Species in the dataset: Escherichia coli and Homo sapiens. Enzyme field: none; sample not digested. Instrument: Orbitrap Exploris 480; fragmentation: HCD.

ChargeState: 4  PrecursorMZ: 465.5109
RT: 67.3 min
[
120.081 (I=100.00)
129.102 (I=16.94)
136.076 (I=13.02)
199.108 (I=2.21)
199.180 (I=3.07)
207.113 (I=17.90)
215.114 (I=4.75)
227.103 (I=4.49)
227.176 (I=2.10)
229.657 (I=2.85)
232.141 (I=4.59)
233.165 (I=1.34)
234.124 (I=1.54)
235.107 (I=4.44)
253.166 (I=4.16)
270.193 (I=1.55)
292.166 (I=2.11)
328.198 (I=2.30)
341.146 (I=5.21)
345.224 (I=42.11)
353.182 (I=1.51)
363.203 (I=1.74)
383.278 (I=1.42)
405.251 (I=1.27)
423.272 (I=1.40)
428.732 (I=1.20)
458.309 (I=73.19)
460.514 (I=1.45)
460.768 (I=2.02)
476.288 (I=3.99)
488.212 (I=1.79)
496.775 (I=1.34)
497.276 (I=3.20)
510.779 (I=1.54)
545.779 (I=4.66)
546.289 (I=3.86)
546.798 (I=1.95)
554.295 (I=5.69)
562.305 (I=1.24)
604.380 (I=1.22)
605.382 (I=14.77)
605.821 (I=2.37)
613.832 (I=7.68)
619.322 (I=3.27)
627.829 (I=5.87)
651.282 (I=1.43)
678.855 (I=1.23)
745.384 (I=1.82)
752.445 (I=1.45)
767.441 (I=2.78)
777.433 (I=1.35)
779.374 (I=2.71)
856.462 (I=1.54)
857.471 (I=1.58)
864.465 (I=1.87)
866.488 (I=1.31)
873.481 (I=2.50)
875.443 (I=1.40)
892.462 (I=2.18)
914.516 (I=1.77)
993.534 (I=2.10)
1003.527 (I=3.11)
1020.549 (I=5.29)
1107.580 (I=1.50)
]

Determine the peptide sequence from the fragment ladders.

Precursor record: m/z 465.5109 | charge 4+ | neutral mass 1858.014 Da.

y ions read from the C-terminal end; the starting point is water plus a proton (19.018):
y2 232.141: +213.123 = tentatively G + R, or N + V, order unknown
y3 345.224: +113.083 = L/I
y4 458.309: +113.085 = L/I
y5 605.382: +147.073 = F
y6 752.445: +147.063 = F
y7 866.488: +114.043 = N
Last y ion to whole peptide (MH+): 992.53 = a stretch of undetermined residues

The b series goes from the N-terminus, and its starting value is a proton (1.007):
b2 235.107: +234.100 = tentatively A + Y, or F + S, or H + P, order unknown
b3 363.203: +128.096 = K
b4 476.288: +113.085 = L/I
b5 604.380: +128.092 = K
b6 767.441: +163.061 = Y
b8 993.534: +226.093 = tentatively E + P, order unknown
b9 1107.580: +114.046 = N

These singly charged ions give only part of the sequence: [234.100 Da]KLKY[226.093 Da]NFFLL[213.123 Da]. L is written for L/I.

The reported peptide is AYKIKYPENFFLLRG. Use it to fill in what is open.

The gap of 234.100 is AY, calculated 234.100.
The gap of 226.093 is PE, calculated 226.095.
The gap of 213.123 is RG, calculated 213.123.
Its calculated mass is 1858.014 Da, and the precursor gives 1858.014.

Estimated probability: 99%
Peak annotations: y2 at 232.141, y3 at 345.224, y4 at 458.309, y4(2+) at 229.657, y5 at 605.382, y6 at 752.445, y7 at 866.488, y9(2+) at 546.798, b2 at 235.107, b3 at 363.203, b4 at 476.288, b5 at 604.380, b6 at 767.441, b8 at 993.534, b8(2+) at 497.276, b9 at 1107.580, b9(2+) at 554.295, b10(2+) at 627.829, y2-NH3 at 215.114, y3-NH3 at 328.198, b9-NH3(2+) at 545.779, b10-NH3(2+) at 619.322, a2 at 207.113, internal PE-CO at 199.108, internal LL-CO at 199.180, internal PE at 227.103, internal LL at 227.176, internal LR at 270.193, internal YK at 292.166, internal PEN at 341.146, internal LLR at 383.278, internal YKI at 405.251, internal PENF at 488.212, immonium F at 120.081, immonium Y at 136.076